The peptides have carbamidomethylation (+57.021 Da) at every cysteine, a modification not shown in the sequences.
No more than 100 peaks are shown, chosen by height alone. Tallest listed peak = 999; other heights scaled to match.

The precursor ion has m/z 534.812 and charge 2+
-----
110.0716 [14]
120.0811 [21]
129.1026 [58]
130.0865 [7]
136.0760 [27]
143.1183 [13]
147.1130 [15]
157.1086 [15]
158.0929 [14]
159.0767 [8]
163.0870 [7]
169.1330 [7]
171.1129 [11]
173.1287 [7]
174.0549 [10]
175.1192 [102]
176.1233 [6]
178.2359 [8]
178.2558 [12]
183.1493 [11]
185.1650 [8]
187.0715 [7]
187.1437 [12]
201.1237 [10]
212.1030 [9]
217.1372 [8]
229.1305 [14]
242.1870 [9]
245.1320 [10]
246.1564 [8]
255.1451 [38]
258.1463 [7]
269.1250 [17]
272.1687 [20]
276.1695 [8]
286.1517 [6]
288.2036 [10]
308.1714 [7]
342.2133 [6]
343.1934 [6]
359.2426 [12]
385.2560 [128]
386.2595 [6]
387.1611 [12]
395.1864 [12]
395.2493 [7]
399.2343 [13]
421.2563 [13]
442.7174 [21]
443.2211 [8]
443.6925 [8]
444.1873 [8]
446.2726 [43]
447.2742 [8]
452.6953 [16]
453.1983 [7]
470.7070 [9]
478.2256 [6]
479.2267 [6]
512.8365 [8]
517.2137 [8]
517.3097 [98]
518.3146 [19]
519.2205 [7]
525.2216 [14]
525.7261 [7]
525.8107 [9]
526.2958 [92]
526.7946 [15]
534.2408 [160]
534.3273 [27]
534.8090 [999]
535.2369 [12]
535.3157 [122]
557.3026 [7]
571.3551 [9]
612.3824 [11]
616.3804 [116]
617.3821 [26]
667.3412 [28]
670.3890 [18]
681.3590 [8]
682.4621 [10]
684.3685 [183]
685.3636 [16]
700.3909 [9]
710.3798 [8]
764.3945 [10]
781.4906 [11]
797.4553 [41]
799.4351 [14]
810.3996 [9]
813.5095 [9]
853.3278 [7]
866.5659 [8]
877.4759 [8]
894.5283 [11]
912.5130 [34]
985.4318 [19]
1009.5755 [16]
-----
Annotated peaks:
- y(1) +R, 175.1192
- y(2) +P, 272.1687
- y(3) +L, 385.2560
- y(5) +GD, 557.3026
- y(6) +L, 670.3890
- y(7) +E, 799.4351
- y(8) +I, 912.5130
- b(3) +RIE, 399.2343
- b(6) +LGD, 684.3685
- b(7) +L, 797.4553
- y(1)-H2O, 157.1086
- y(1)-NH3, 158.0929
- y(2)-NH3, 255.1451
- b(5)-H2O++, 276.1695
- b(6)-NH3, 667.3412
- b(8)-NH3, 877.4759
- prec-H2O++, 525.8107
- prec-NH3++, 526.2958
- prec++, 534.8090
- int. LG-CO, 143.1183
- int. LG, 171.1129
- y(1) M+1, 176.1233
- y(3) M+1, 386.2595
- prec-NH3++ M+1, 526.7946
- prec++ M+1, 535.3157
First choice: RIELGDLPR
How sure: 99%
PTMs: none
Formula: C46H81N15O14
Monoisotopic mass: 1067.6087 Da
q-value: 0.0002
Residues the ladder does not order: G5-D6
Probable co-eluting peptide: RDDIPLLAR/2 at m/z 534.81, with y(2) 246.1564, y(3) 359.2426, b(3) 387.1611, y(6) 682.4621, b(6) 710.3798

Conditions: organism=Moorella thermoacetica ATCC 39073. Sample details: strain: ATCC 39073. The proteins had been digested by trypsin. Spectra were recorded on Orbitrap Fusion Lumos using HCD fragmentation.